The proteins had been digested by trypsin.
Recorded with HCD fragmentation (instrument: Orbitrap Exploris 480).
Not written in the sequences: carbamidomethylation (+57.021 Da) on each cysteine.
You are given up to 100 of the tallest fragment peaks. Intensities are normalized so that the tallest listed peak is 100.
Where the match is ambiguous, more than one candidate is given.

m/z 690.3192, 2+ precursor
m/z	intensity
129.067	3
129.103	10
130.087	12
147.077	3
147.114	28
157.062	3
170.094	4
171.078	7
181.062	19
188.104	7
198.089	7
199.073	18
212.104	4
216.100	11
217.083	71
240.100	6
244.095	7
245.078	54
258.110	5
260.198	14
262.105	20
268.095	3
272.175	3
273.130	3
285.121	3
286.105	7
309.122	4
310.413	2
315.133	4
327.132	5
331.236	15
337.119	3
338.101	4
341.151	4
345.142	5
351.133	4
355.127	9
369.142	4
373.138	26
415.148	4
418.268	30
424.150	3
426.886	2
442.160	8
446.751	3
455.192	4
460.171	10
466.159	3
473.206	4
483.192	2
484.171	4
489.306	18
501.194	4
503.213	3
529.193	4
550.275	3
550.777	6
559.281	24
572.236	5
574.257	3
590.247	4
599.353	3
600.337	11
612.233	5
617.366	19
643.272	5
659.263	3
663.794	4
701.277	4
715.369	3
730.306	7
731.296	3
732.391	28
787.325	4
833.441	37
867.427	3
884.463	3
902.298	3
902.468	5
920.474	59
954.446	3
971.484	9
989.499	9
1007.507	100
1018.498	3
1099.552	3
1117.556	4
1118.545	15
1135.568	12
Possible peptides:
#1 DEQSSTDQASAIK [0.99]
Modified residues: none
Elemental formula: C54H90N16O26
Calculated monoisotopic mass: 1378.6212 Da
Precursor mass error: +1.9 ppm
Explained intensity: 74%
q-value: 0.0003
Observed mass: 1378.624 Da
Cleavage: one end was not made by the enzyme
Order not shown by the fragments: D1-E2
Peak labels: 1007.507 -> y10, 217.083 -> a2, 920.474 -> y9, 245.078 -> b2, 833.441 -> y8, 418.268 -> y4, 732.391 -> y7, 147.114 -> y1, 373.138 -> b3, 559.281 -> y11-H2O++, 617.366 -> y6, 489.306 -> y5, 331.236 -> y3, 1118.545 -> y11-NH3, 260.198 -> y2, 1135.568 -> y11, 130.087 -> y1-NH3, 216.100 -> QS internal, 600.337 -> y6-NH3, 460.171 -> b4, 129.103 -> y1-H2O, 355.127 -> b3-H2O, 989.499 -> y10-H2O, 442.160 -> b4-H2O, 244.095 -> DQ internal, 198.089 -> QS-H2O internal, 188.104 -> QS-CO internal, 240.100 -> EQ-H2O internal, 345.142 -> a3, 258.110 -> EQ internal, 902.468 -> y9-H2O, 315.133 -> DQA internal, 529.193 -> b5-H2O, 1117.556 -> y11-H2O, 715.369 -> y7-NH3, 599.353 -> y6-H2O